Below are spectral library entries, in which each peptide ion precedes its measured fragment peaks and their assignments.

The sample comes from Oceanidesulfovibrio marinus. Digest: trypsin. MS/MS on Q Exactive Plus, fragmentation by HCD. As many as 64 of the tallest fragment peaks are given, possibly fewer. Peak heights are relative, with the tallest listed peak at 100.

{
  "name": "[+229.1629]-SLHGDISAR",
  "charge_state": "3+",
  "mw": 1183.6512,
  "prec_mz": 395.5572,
  "x": [110.071, 112.087, 120.081, 136.076, 158.092, 173.128, 175.119, 178.628, 185.092, 201.123, 221.640, 221.655, 221.961, 227.142, 228.162, 230.170, 232.626, 237.168, 237.669, 241.139, 245.124, 248.181, 262.660, 264.993, 267.080, 270.178, 274.187, 276.166, 278.023, 284.176, 298.652, 311.070, 316.150, 317.202, 329.238, 333.187, 344.212, 370.199, 376.275, 378.192, 385.731, 386.747, 402.291, 412.275, 430.285, 446.271, 455.317, 460.267, 462.267, 473.328, 474.331, 483.311, 492.241, 529.354, 561.297, 589.307, 589.357, 616.387, 618.320, 632.372, 633.370, 635.382, 639.309, 704.338],
  "int": [100, 5, 11, 18, 13, 67, 39, 8, 4, 24, 5, 4, 10, 11, 20, 16, 4, 12, 13, 7, 6, 4, 4, 4, 4, 11, 3, 3, 6, 14, 8, 5, 5, 14, 4, 12, 11, 16, 18, 5, 4, 9, 10, 4, 49, 15, 6, 5, 5, 39, 47, 4, 5, 10, 5, 5, 7, 9, 27, 10, 11, 6, 4, 7],
  "label": ["Imm-H", "Imm-R-NH3", "", "", "y1-NH3", "", "y1", "", "", "", "", "", "", "", "", "tag ion", "", "", "", "", "", "", "", "", "", "", "", "", "", "b3^2+", "", "", "internal DIS", "b1", "", "y3", "", "b5^2+", "", "y7^2+", "", "", "a2", "b2-H2O", "b2", "y4", "", "", "", "", "", "", "", "", "y5", "", "", "", "y6", "", "", "", "", ""]
}
Match confidence: almost certain

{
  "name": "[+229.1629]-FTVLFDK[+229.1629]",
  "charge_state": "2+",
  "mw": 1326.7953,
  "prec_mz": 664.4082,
  "x": [110.072, 120.081, 136.076, 159.091, 166.232, 173.150, 175.119, 176.160, 217.134, 227.102, 230.170, 245.095, 245.128, 248.181, 298.177, 315.259, 326.171, 343.254, 357.141, 358.213, 376.275, 377.238, 414.290, 416.234, 425.239, 447.314, 470.225, 473.327, 478.287, 482.263, 485.327, 491.304, 505.318, 535.307, 536.309, 563.302, 564.305, 575.370, 577.355, 580.328, 581.332, 588.321, 598.412, 618.402, 638.372, 655.401, 655.946, 690.440, 711.495, 731.487, 751.451, 770.462, 774.400, 824.579, 844.570, 850.526, 915.607, 951.574, 952.525, 953.627, 986.645, 1099.736, 1170.783, 1174.784],
  "int": [6, 25, 15, 16, 8, 6, 8, 8, 6, 10, 100, 11, 11, 7, 7, 15, 23, 37, 8, 11, 87, 13, 29, 18, 9, 8, 6, 11, 8, 11, 30, 7, 33, 5, 14, 16, 41, 11, 10, 12, 66, 7, 37, 27, 6, 6, 8, 8, 27, 27, 9, 6, 7, 14, 15, 8, 22, 6, 9, 10, 29, 8, 18, 14],
  "label": ["", "Imm-F", "", "", "", "", "", "", "", "", "tag ion", "", "", "", "", "", "", "", "", "", "y1", "b1", "", "", "", "", "", "", "b2", "", "", "y2", "", "", "", "", "", "", "b3", "", "", "", "", "", "y3", "p-H2O^2+", "", "b4", "", "", "y4", "", "", "", "", "y5", "", "y6", "", "", "", "", "", ""]
}
Match confidence: almost certain